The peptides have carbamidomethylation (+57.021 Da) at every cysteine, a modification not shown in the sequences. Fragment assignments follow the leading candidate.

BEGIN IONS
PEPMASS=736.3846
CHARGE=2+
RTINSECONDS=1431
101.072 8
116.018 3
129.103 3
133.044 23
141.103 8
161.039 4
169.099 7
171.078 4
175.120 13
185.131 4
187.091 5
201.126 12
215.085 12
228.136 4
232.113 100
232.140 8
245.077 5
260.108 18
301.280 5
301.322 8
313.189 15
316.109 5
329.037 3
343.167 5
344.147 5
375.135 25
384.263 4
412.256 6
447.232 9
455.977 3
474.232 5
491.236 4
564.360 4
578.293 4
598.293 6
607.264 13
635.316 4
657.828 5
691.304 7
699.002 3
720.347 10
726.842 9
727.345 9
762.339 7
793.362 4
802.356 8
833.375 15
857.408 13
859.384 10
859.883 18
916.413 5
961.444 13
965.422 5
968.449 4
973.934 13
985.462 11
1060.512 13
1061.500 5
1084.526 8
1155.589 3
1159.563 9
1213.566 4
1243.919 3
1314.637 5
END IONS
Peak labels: 133.04 -> Imm-C(cam), 313.19 -> b3+, 833.38 -> y8+, 961.44 -> y9+, 1060.51 -> y10+, 175.12 -> y1+, 1159.56 -> y11+, 101.07 -> Imm-Q, 691.30 -> y6+, 762.34 -> y7+, 412.26 -> b4+, 384.26 -> a4+, 185.13 -> b2+
First choice: LAQVVQAACGPAMR
Match probability: 0.99
Mass error: +7.5 ppm
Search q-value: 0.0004
Organism: Homo sapiens
Neutral mass: 1470.755 Da
Order taken from the database: L1-A2, C9-M13
Probable second peptide in the scan: CVDIDECTQVQHLCSQGR [z=3] - 232.14 -> y2+, 260.11 -> b2+, 375.14 -> b3+, 447.23 -> y4+, 607.26 -> y5+, 720.35 -> y6+, 857.41 -> y7+, 985.46 -> y8+

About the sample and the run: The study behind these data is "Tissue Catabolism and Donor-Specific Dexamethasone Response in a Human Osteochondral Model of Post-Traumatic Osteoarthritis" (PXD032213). The sample originates from Homo sapiens. The sample: material: explant culture medium; clinical group: normal (Collins grade 0-1); treatment: mechanical injury + TNF-alpha/IL-6/sIL-6R; dose: 60% strain impact; 25 ng/mL TNF-alpha + 50 ng/mL IL-6 + 250 ng/mL sIL-6R; time: pooled medium days 3-21; medium: low-glucose phenol red-free DMEM. Enzymatic digestion was performed using trypsin. Acquisition details: instrument Q Exactive HF-X, fragmentation HCD.